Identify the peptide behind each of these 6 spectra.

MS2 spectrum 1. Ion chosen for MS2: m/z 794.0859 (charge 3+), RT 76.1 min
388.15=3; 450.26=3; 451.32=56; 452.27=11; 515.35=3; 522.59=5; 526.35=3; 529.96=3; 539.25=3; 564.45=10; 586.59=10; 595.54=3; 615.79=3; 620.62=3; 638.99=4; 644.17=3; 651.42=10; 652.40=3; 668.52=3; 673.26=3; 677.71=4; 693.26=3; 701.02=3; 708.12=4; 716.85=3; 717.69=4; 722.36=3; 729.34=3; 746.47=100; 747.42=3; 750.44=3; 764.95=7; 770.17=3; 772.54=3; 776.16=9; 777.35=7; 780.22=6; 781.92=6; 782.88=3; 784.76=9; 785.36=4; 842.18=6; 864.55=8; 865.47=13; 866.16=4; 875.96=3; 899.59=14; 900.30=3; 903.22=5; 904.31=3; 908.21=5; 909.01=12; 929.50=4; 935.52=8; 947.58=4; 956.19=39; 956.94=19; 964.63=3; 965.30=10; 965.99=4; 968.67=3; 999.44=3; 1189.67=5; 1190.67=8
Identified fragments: y1 (451.32); y2 (564.45); y3 (651.42); y5 (929.50); y8 (1190.67); b8 (1189.67); b15++ (965.30); y6-NH3 (999.44); b14-H2O++ (899.59); b15-H2O++ (956.19); b8-H2O++ or y8-H2O++ (586.59); y1 iso1 (452.27)
Candidate: [TMTpro]-SLLENQSLSSSC[Methylthio]ESLK[TMTpro] isolated at M+1 (prob. 98%)

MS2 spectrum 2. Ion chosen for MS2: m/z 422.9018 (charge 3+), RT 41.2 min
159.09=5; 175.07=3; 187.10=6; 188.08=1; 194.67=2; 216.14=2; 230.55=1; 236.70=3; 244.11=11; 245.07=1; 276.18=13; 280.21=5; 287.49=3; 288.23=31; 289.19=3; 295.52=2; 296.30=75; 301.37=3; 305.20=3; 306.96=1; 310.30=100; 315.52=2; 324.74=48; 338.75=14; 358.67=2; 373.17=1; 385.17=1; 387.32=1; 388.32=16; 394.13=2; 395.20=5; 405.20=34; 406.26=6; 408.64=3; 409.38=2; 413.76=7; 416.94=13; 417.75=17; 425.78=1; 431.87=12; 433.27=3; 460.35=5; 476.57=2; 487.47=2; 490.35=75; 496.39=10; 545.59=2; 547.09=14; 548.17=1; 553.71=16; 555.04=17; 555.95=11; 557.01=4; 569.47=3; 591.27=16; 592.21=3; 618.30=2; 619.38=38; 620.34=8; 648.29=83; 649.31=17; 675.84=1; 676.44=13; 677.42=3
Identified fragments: y1 (175.07); y2 (276.18); y3 (405.20); y4 (591.27); y4++ (296.30); y5 (648.29); y5++ (324.74); y6++ (417.75); b2 (619.38); b2++ (310.30); b3 (676.44); b3++ (338.75); b4++ (431.87); b5++ (496.39); b6++ (547.09); precursor-H2O+++ (416.94); W immonium (159.09); y3 iso1 (406.26); y4 iso1 (592.21); b2 iso1 (620.34); y5 iso1 (649.31); b3 iso1 (677.42)
Candidate: K[TMTpro]WGWETR (prob. 90%)

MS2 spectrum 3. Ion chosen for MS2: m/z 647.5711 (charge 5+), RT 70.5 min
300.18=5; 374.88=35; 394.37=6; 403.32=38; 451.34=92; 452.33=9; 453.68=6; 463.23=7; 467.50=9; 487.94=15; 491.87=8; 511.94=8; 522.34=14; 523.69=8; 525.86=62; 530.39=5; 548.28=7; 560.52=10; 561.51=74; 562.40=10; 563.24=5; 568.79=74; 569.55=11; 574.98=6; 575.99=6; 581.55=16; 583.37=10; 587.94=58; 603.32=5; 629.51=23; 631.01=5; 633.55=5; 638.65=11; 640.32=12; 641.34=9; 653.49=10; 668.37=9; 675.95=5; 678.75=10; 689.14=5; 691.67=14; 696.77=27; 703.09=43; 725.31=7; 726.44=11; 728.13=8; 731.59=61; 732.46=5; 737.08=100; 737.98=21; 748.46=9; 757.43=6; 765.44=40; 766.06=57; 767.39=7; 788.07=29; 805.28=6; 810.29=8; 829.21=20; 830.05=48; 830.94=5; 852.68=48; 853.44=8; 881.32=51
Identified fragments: y1 (451.34); y2 (522.34); y4 (748.46); y4++ (374.88); y5++ (403.32); y6++ (467.50); y8++ (581.55); y11++ (737.08); y12++ (765.44); y13++ (830.05); b4++ (511.94); b5++ (561.51); b7++ (653.49); b8++ (703.09); b9++ (731.59); b10++ (788.07); b11++ (852.68); b12++ (881.32); y1 iso1 (452.33)
Candidate: [TMTpro]-IK[TMTpro]GDVPSVGLEGPDVDLQGPEAK[TMTpro] isolated at M+1 (prob. 99%)

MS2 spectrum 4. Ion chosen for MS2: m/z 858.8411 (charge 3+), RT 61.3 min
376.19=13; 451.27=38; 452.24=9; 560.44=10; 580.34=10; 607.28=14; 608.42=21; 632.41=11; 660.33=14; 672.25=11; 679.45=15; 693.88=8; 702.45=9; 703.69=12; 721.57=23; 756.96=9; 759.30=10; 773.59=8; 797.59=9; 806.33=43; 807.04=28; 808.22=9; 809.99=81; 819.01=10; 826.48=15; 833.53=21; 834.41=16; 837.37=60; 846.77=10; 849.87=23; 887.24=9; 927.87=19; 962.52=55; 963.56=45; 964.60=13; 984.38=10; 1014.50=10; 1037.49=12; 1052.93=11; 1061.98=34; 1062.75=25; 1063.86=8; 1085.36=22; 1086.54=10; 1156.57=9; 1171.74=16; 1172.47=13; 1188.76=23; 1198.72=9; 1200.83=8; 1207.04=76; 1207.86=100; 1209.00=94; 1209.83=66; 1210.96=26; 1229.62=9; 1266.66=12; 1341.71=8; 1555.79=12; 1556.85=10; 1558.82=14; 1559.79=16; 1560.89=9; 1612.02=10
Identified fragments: y1 (451.27); y9++ (806.33); b3 (607.28); b5 (833.53); b6 (962.52); b9 (1229.62); b14++ (1061.98); b4-H2O (702.45); y1 iso1 (452.24)
Candidate: [TMTpro]-SSQLLEPAVEETTK[TMTpro]K[TMTpro] isolated at M+2 (prob. 99%)

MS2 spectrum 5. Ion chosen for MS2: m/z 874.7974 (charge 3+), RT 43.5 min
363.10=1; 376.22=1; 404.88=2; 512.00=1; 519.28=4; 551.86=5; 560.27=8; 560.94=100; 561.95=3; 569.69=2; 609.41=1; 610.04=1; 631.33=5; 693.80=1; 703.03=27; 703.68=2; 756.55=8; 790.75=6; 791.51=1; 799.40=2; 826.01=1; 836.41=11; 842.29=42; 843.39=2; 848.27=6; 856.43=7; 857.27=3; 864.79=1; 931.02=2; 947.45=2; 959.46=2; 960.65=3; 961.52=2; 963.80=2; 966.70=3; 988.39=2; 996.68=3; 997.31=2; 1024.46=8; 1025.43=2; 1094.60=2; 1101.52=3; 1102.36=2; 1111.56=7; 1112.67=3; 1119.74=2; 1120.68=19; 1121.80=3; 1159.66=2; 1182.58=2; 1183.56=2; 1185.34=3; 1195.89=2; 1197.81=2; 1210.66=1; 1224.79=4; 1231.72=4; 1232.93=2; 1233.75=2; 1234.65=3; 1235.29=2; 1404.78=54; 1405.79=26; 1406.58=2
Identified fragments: y5 (631.33); y7 (856.43); y9 (1024.46); y10 (1111.56); y11 (1210.66); y13 (1404.78); y13++ (703.03); b2++ (404.88); b4++ (519.28); b8++ (756.55); b17++ (1224.79); b5-H3PO4 (1120.68); b5-H3PO4++ (560.94); precursor-H3PO4+++ (842.29); y7 iso1 (857.27); y9 iso1 (1025.43); y10 iso1 (1112.67); b5-H3PO4 iso1 (1121.80); y13 iso1 (1405.79)
Candidate: [TMTpro]-AK[TMTpro]TQT[Phospho]PPVSPAPQPTEER (prob. 85%); alternatively [TMTpro]-AK[TMTpro]T[Phospho]QTPPVSPAPQPTEER (prob. 10%)
These differ only in where the modification sits.

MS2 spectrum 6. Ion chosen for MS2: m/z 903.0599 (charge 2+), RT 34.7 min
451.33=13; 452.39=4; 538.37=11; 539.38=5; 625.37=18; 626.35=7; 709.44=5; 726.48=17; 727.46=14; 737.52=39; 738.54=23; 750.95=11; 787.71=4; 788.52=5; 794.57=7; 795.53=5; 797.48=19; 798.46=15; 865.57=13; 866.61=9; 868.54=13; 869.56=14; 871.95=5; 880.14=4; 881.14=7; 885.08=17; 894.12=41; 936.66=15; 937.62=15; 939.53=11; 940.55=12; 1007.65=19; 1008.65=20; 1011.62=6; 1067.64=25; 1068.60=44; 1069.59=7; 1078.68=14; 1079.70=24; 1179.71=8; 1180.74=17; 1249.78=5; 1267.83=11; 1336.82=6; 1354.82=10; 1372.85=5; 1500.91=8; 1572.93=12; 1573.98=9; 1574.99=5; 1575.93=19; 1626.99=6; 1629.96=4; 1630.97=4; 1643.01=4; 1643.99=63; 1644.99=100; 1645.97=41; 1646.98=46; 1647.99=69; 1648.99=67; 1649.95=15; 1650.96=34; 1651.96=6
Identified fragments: y1 (451.33); y2 (538.37); y3 (625.37); y4 (726.48); y5 (797.48); y6 (868.54); y7 (939.53); y9 (1067.64); b1 (737.52); b2 (794.57); b3 (865.57); b4 (936.66); b5 (1007.65); b6 (1078.68); b7 (1179.71); b8-NH3 (1249.78); b9-NH3 (1336.82); y1 iso1 (452.39); y2 iso1 (539.38); y3 iso1 (626.35); b1 iso1 (738.54); b3 iso1 (866.61)
Candidate: [TMTpro]-K[TMTpro]GAAAATSSK[TMTpro] isolated at M+1 (prob. 99%)

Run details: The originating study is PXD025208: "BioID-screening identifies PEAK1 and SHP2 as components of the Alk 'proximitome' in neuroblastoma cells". Sample organism: Homo sapiens. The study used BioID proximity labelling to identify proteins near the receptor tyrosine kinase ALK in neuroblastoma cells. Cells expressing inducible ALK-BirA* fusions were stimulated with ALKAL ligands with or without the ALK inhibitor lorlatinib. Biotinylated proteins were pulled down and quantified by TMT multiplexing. Experimental condition: strain: neuroblastoma cell line expressing inducible ALK-BirA*; material: cells; extract: streptavidin pull-down of biotinylated proteins. Proteins were cut into peptides with trypsin. MS2 spectra: CID, acquired on Orbitrap Fusion Lumos. The fragment scans are low resolution (about ±0.5 m/z).